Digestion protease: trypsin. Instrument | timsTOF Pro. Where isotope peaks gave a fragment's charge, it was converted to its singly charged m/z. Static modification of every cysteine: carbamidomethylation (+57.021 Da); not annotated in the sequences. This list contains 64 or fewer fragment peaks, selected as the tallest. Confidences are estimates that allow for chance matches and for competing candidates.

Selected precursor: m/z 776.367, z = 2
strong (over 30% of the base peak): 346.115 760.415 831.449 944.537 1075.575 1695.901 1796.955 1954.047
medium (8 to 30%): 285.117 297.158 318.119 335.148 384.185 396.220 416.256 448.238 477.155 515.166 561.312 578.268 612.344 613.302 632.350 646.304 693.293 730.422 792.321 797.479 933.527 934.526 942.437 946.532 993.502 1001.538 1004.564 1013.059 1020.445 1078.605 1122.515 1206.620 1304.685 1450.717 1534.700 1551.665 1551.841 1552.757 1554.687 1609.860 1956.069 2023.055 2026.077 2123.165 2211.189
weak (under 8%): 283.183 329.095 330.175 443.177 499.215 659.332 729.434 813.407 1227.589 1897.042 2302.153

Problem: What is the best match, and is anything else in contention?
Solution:
1. CGQMMLAQALICR (prob. 0.99)

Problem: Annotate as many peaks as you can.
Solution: y2 at 335.148, y3 at 448.238, y4 at 561.312, y5 at 632.350, y6 at 760.415, y7 at 831.449, y8 at 944.537, y9 at 1075.575, y10 at 1206.620, b3 at 346.115, b4 at 477.155, b7 at 792.321, y11-NH3++ at 659.332, b3-NH3 at 329.095, a3 at 318.119